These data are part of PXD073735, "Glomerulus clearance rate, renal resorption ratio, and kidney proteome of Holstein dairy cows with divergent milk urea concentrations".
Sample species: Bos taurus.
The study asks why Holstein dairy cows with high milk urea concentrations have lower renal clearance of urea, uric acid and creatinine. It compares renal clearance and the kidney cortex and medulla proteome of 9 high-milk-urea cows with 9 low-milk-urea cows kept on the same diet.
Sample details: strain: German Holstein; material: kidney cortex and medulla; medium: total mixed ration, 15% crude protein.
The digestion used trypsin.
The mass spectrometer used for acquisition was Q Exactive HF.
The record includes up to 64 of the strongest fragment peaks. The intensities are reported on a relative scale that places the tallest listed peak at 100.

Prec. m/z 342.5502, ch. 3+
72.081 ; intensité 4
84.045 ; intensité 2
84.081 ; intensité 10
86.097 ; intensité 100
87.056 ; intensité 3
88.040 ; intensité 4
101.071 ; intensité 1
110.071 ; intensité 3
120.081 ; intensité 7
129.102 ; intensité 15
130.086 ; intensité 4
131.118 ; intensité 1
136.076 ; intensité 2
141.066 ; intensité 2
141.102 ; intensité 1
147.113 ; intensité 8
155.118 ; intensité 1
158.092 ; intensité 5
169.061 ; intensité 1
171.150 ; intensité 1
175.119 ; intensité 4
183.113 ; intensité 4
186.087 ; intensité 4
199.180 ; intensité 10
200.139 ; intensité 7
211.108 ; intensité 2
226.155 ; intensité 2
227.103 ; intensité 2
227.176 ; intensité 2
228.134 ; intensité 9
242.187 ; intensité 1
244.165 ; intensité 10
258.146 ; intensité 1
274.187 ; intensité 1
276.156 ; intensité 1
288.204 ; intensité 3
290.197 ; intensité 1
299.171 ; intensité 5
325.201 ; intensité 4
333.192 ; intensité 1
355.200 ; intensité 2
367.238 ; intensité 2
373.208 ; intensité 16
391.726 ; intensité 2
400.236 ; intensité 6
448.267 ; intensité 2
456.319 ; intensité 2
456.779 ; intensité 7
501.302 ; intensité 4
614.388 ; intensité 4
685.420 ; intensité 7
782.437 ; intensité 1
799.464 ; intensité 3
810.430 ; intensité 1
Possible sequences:
* ILNALKPEK (99%)
Mods: none | Explained intensity: 80% | Backbone bonds with an ion: 8 of 8 | From protein: Monofunctional C1-tetrahydrofolate synthase, mitochondrial (MTHFD1L, Q0VCR7) | Location: 167-175 | Stretches of unproven order: none
Annotated peaks: 84.05 = imm. E-H2O; 84.08 = imm. K-NH3; 86.10 = imm. L/I; 87.06 = imm. N; 129.10 = y1-H2O; 130.09 = y1-NH3; 147.11 = y1; 158.09 = internal-NA-CO; 186.09 = internal-NA; 199.18 = a2; 200.14 = internal-LN-CO; 226.16 = internal-KP; 227.10 = internal-PE; 227.18 = b2; 228.13 = internal-LN; 242.19 = internal-LK; 258.15 = y2-H2O; 276.16 = y2; 299.17 = internal-LNA; 355.20 = y3-H2O; 367.24 = b7-NH3 2+; 373.21 = y3; 391.73 = y7-NH3 2+; 400.24 = y7 2+; 448.27 = y8-NH3 2+; 456.78 = y8 2+; 501.30 = y4; 614.39 = y5; 685.42 = y6; 782.44 = y7-NH3; 799.46 = y7